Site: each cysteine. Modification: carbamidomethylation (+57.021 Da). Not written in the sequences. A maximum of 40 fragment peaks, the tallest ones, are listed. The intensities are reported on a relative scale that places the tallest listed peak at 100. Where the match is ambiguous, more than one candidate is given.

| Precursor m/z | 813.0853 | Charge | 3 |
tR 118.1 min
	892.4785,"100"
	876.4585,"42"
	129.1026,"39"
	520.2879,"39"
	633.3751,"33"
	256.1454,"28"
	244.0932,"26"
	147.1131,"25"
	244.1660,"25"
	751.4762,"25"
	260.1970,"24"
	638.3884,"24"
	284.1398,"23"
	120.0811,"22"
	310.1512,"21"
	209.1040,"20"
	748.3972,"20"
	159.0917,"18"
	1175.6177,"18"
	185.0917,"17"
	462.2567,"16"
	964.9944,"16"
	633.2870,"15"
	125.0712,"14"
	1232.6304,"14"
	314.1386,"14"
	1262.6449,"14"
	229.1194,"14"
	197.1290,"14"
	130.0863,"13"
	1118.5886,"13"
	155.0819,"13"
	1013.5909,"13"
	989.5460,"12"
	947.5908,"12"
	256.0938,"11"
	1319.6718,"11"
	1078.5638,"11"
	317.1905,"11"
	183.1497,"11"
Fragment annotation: 120.0811 F immonium, 129.1026 y1-18, 130.0863 y1-17, 147.1131 y1, 155.0819 internal GP, 159.0917 W immonium, 185.0917 internal PS, 209.1040 b2, 229.1194 internal LD, 244.0932 internal DQ, 256.1454 internal PW-28, 260.1970 y2, 284.1398 internal PW, 310.1512 b3, 317.1905 b6^2, 462.2567 y4, 520.2879 b5, 633.2870 internal PSFVSD, 633.3751 b6, 748.3972 b7, 876.4585 b8, 892.4785 y8, 989.5460 b9, 1078.5638 y9, 1118.5886 b10, 1175.6177 y10, 1232.6304 y11, 1262.6449 b12, 1319.6718 y12
Candidate peptides: {"HATPLLDQLESGPWPSFVSDIK": "firm"}
Theoretical neutral mass: 2436.2325 Da; Mass error: +0.6 ppm; Stretches of unproven order: H1-A2, P4-L5, P15-V18, S19-D20

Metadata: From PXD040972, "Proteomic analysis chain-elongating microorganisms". Conditions of this sample: organism: Clostridium kluyveri-dominated enrichment culture; material: cell pellet; medium: mineral medium. Proteins were subjected to digestion with trypsin. Fragmentation was carried out by HCD, with Q Exactive as the instrument.